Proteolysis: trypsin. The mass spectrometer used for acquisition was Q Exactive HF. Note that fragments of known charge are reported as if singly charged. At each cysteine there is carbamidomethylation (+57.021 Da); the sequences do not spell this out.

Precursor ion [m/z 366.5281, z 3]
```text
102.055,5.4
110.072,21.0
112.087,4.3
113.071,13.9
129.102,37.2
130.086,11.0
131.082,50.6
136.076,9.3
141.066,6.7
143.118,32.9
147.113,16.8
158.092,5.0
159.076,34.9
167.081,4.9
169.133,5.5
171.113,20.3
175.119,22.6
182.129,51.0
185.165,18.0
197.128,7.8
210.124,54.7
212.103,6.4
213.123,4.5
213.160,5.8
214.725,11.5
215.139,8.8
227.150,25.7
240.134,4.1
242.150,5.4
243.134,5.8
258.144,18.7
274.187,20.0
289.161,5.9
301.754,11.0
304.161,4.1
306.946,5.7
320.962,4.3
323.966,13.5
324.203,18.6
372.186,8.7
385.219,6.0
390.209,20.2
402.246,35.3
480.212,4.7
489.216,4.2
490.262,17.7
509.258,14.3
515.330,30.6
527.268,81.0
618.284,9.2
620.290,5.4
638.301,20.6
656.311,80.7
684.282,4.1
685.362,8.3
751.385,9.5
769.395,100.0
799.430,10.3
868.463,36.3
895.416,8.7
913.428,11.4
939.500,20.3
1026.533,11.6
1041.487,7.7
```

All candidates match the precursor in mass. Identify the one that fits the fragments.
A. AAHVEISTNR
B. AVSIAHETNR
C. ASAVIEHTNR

Candidate C. Matched b and y ions stand at 4 for A, 7 for B and 10 for C.

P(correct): 99%
Peak labels:
- 175.119: y1
- 289.161: y2
- 390.209: y3
- 527.268: y4
- 656.311: y5
- 769.395: y6
- 868.463: y7
- 939.500: y8
- 1026.533: y9
- 159.076: b2
- 158.092: y1-NH3
- 509.258: y4-H2O
- 638.301: y5-H2O
- 751.385: y6-H2O
- 141.066: b2-H2O
- 212.103: b3-H2O
- 131.082: a2
- 143.118: int. AV-CO
- 171.113: int. AV
- 185.165: int. VI-CO
- 213.160: int. VI
- 215.139: int. IE-CO
- 240.134: int. SAV-H2O
- 243.134: int. IE
- 258.144: int. SAV
- 102.055: immonium E
- 110.072: immonium H
- 112.087: immonium R-NH3